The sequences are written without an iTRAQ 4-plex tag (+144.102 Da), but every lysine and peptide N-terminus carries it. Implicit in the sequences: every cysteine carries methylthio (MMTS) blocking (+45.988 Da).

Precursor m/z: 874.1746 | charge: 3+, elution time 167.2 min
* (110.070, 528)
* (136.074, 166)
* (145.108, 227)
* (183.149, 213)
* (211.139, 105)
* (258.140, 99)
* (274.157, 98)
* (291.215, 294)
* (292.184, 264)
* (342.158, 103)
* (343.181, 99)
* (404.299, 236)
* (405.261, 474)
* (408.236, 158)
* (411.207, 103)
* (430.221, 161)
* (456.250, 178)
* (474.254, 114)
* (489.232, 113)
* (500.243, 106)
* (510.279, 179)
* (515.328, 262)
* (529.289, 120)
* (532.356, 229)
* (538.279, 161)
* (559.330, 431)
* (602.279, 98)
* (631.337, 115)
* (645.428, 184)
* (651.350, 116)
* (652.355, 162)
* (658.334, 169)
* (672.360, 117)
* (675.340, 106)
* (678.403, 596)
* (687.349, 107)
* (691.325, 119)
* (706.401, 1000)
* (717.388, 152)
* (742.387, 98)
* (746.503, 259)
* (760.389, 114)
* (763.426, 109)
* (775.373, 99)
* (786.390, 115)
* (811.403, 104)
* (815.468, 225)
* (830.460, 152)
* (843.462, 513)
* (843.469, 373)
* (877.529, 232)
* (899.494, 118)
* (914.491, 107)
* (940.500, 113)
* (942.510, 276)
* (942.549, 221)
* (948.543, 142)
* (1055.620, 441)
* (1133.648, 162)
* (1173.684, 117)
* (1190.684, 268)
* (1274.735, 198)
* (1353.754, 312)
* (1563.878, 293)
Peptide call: FLPGFHVLPIYGGQSMSLQLK [strong, 90%]
Modified residues: only the fixed ones
Theoretical neutral mass: 2619.4491 Da
Precursor error: +20.2 ppm
Explained intensity: 43%
Cleavages seen: 10 of 20
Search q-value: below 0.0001
Protein match: ATP-dependent RNA helicase DeaD (deaD, A0A179BJ87)
Protein positions: 101-121
Protein's organism: Acidithiobacillus ferrooxidans
Precursor neutral mass: 2619.502 Da
Order not shown by the fragments: P3-G4, P9-L18
Marked peaks: 110.070 imm H; 136.074 imm Y; 145.108 whole tag; 291.215 y1; 292.184 b1; 342.158 internal GFH; 404.299 y2; 405.261 b2; 515.328 y3-NH3; 532.356 y3; 538.279 internal PGFHV; 559.330 b4; 706.401 b5; 815.468 a6; 843.462 b6; 942.549 b7; 1055.620 b8

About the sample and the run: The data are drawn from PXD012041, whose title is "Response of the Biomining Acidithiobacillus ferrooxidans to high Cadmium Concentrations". The specimen is from Acidithiobacillus ferrooxidans ATCC 53993. Conditions of this sample: strain: ATCC 53993; material: cells; itraq mix: control (114), adapted to 100 mM CdSO4 (115), 60 min shock in 75 mM CdSO4 (116). Protease used: trypsin. Note that the instrument was TripleTOF 5600.